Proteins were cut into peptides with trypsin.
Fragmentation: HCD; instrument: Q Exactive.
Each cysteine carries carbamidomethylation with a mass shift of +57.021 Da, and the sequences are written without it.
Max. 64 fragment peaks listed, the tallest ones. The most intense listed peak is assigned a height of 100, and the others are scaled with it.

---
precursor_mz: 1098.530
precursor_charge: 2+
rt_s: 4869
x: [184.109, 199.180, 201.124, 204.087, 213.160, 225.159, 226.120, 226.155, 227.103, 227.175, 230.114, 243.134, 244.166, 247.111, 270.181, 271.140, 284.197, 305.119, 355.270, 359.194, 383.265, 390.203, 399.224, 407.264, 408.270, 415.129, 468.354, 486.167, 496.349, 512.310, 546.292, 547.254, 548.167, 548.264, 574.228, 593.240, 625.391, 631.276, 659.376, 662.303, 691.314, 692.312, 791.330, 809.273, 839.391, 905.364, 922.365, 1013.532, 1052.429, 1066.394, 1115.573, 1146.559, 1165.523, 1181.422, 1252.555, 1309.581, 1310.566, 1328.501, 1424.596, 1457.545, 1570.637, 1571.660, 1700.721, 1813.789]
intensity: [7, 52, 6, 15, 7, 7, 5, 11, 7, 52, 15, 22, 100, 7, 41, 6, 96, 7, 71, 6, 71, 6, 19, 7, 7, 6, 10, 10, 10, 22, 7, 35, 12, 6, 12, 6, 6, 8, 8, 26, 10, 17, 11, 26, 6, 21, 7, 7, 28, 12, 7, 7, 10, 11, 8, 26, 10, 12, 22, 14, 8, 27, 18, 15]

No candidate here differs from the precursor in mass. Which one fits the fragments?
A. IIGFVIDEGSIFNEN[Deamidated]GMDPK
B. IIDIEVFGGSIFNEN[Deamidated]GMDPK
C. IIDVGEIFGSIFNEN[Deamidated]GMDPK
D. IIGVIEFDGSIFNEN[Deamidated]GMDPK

Answer: D (IIGVIEFDGSIFNEN[Deamidated]GMDPK).

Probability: 98%
Peak assignments: a(2) at 199.180; internal SI at 201.124; internal VI at 213.160; y(2)-H2O at 226.155; b(2) at 227.175; internal IE at 243.134; y(2) at 244.166; internal IGV at 270.181; b(3) at 284.197; a(4) at 355.270; y(3) at 359.194; b(4) at 383.265; internal IEF at 390.203; internal GVIE at 399.224; a(5) at 468.354; b(5) at 496.349; y(5) at 547.254; b(6) at 625.391; y(7) at 791.330; y(8) at 905.364; b(10)-H2O at 1013.532; y(9) at 1052.429; y(10) at 1165.523; y(11) at 1252.555; y(12) at 1309.581; y(13) at 1424.596; y(14) at 1571.660; y(15) at 1700.721; y(16) at 1813.789